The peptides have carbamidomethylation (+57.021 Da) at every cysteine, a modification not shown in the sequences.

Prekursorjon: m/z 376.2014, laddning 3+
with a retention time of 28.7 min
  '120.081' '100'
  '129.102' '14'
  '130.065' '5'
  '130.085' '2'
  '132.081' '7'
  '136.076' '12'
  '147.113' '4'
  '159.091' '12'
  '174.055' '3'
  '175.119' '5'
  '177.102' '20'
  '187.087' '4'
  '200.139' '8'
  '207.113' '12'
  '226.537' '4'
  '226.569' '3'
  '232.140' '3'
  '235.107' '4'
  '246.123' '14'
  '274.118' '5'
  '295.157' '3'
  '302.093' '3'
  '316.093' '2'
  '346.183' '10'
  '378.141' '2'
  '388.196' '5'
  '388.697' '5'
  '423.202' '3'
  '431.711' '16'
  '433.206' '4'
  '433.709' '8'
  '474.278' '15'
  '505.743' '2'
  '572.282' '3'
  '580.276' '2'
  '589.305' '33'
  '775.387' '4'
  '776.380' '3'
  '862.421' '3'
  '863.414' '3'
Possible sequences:
1. GKVVYFEER 85%
Modifications: none; Precursor mass error: +0.5 ppm; Cleavages seen: 3 of 8; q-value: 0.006; Protein: Domain HDIG-containing protein (Ferpe_1269, H9UCV6); Location: 84-92; Species: Fervidobacterium pennivorans
Annotation: immonium F = 120.08, immonium Y = 136.08, y(1) = 175.12, y(3) = 433.21, y(4) = 580.28

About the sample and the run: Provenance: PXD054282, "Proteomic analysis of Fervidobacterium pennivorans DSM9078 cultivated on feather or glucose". The material is from Fervidobacterium pennivorans DSM 9078. Enzymatic digestion was performed using trypsin. The instrument was Orbitrap Exploris 480.